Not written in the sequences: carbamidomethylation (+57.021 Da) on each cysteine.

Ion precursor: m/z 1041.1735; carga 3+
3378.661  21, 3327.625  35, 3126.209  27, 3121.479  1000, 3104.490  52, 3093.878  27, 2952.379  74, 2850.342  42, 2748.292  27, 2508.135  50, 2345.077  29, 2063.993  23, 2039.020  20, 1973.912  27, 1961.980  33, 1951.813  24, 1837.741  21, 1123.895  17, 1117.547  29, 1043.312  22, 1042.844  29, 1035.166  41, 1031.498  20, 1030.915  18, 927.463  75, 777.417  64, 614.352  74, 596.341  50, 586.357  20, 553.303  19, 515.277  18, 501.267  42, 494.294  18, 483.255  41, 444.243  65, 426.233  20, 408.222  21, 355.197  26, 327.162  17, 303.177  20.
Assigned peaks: 553.303 (y5), 1973.912 (y16), 2345.077 (y20), 2508.135 (y21), 2850.342 (y25), 444.243 (b5), 501.267 (b6), 614.352 (b7), 777.417 (b8), 355.197 (b4-H2O), 426.233 (b5-H2O), 483.255 (b6-H2O), 596.341 (b7-H2O), 586.357 (a7), 1035.166 (precursor-H2O+++), 3121.479 (precursor)
Putative IDs:
1. VATTAGLYGSNLMEHTEIDHWLEFSATK (fairly high, 90%)
Mods: none | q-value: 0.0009 | Taxon: Homo sapiens | Observed mass: 3120.499 Da

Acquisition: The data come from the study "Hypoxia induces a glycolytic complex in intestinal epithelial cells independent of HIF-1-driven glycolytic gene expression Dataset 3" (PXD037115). The sample derives from Homo sapiens. Recorded for this sample: strain: Caco-2; material: cells. Protease for the digest: trypsin. MS used: Q Exactive. Peaks come from MaxQuant's processed lists, in which most multiply charged fragments are given as 1+.